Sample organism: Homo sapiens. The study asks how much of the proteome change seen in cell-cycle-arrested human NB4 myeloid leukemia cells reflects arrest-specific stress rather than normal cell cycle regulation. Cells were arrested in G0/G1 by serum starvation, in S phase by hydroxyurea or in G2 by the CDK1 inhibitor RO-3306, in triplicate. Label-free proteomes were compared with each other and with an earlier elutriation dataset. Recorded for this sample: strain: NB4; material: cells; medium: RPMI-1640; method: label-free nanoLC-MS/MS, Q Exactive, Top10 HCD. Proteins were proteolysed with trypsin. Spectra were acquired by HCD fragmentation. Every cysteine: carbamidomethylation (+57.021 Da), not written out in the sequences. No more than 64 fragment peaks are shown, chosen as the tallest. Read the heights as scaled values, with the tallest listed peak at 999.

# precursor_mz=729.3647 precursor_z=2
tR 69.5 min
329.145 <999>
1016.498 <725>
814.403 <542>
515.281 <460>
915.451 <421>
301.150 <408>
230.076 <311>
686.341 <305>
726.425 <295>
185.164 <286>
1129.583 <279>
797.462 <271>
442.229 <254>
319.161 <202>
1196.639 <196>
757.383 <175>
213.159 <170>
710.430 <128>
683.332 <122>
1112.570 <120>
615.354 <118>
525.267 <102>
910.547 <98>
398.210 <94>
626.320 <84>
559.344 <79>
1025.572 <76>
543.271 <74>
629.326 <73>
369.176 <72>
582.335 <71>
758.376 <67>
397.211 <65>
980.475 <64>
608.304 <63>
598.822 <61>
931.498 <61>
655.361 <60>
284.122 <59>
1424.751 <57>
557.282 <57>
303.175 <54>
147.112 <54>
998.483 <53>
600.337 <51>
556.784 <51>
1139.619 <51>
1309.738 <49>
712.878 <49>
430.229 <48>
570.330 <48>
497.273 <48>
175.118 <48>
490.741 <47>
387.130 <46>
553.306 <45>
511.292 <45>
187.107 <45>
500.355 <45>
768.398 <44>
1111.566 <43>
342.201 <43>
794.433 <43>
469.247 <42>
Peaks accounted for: 147.11: y1 +K, 319.16: y3 +GD, 515.28: y5 +PV, 629.33: y6 +N, 686.34: y7 +G, 757.38: y8 +A, 814.40: y9 +G, 915.45: y10 +T, 1016.50: y11 +T, 1129.58: y12 +L, 230.08: b2 +[Carbamyl]-AD, 329.15: b3 +V, 442.23: b4 +L, 543.27: b5 +T, 497.27: y5-H2O, 998.48: y11-H2O, 1111.57: y12-H2O, 556.78: y12-NH3 2+, 525.27: b5-H2O, 683.33: b7-H2O, 301.15: a3, 185.16: int(VL-CO), 213.16: int(VL), 369.18: int(PVGD), 557.28: y12-NH3 2+ isotope
Plausible peptides:
1. [Carbamyl]-ADVLTTGAGNPVGDK [99%]
Monoisotopic mass: 1456.7158 Da
Mass error: -0.6 ppm
Intensity explained: 67%
Cleavages seen: 11 of 14
Protein match: Catalase (CAT, P04040)
Protein positions: 24-38
Species: Homo sapiens